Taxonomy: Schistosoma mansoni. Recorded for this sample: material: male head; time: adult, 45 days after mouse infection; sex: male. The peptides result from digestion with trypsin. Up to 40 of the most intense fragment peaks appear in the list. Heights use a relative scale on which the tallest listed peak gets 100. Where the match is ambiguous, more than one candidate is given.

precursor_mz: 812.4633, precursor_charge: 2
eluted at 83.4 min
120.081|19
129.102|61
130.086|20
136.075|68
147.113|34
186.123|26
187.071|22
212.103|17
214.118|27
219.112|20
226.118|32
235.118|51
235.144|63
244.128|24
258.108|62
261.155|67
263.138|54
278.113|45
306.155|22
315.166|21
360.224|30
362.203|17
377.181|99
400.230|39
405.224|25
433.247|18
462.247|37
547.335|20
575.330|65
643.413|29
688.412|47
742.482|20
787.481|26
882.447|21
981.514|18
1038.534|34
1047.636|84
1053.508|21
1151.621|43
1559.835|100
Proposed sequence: VYNVTPHAVGIIVNK
Confidence: very strong, 99%
PTMs: none
Share of listed intensity explained: 70%
Bond coverage: 10 of 14
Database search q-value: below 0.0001
Measured neutral mass: 1622.912 Da
Order not fixed by the main ion series: V1-Y2, V4-T5, P6-A8
Interpreted peaks:
* 147.113 = y1
* 261.155 = y2
* 360.224 = y3
* 643.413 = y6
* 742.482 = y7
* 1047.636 = y10
* 263.138 = b2
* 377.181 = b3
* 882.447 = b8
* 981.514 = b9
* 1038.534 = b10
* 1151.621 = b11
* 129.102 = y1-H2O
* 130.086 = y1-NH3
* 244.128 = y2-NH3
* 235.144 = a2
* 186.123 = internal NV-CO
* 214.118 = internal NV
* 235.118 = internal PH
* 278.113 = internal YN
* 306.155 = internal PHA
* 315.166 = internal NVT
* 405.224 = internal PHAV
* 462.247 = internal PHAVG
* 575.330 = internal PHAVGI
* 136.075 = immonium Y